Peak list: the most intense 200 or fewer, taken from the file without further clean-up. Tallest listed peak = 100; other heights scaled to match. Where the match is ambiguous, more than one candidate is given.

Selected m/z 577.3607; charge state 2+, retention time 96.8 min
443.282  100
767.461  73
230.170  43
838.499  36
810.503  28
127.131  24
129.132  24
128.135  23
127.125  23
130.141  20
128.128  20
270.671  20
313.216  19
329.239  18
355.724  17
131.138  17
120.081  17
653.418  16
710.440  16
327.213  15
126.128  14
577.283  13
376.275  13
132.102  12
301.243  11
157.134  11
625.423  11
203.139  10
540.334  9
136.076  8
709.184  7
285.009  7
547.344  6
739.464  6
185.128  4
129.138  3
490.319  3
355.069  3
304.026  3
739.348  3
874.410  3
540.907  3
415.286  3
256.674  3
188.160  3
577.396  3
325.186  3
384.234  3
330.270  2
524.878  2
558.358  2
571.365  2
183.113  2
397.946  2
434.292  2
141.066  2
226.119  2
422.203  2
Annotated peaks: [(132.102, "y1"), (203.139, "y2"), (329.239, "b1"), (443.282, "b2"), (540.334, "b3"), (653.418, "b4"), (710.440, "b5"), (767.461, "b6"), (838.499, "b7"), (185.128, "y2-H2O"), (301.243, "a1"), (415.286, "a2"), (625.423, "a4"), (739.464, "a6"), (810.503, "a7"), (325.186, "NPL internal"), (230.170, "tag ion"), (126.128, "tag reporter"), (127.125, "tag reporter"), (127.131, "tag reporter"), (128.128, "tag reporter"), (128.135, "tag reporter"), (129.132, "tag reporter"), (129.138, "tag reporter"), (130.141, "tag reporter"), (131.138, "tag reporter")]
Call: [TMT6plex]-VNPLGGAIAL
Assignment confidence: 0.99
Modifications: a TMT 6/10/11-plex tag on the N-terminus; Elemental formula: C50[13C]4H93N12[15N]O14; Mass error: -0.1 ppm; Explained intensity: 73%; Backbone bonds with an ion: 9 of 9; Observed mass: 1152.707 Da

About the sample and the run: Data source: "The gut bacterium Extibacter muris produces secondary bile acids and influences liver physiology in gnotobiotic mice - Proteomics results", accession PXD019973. Organism: Mus musculus. Conditions of this sample: material: liver. The sample was digested using trypsin. Data acquired on Q Exactive HF.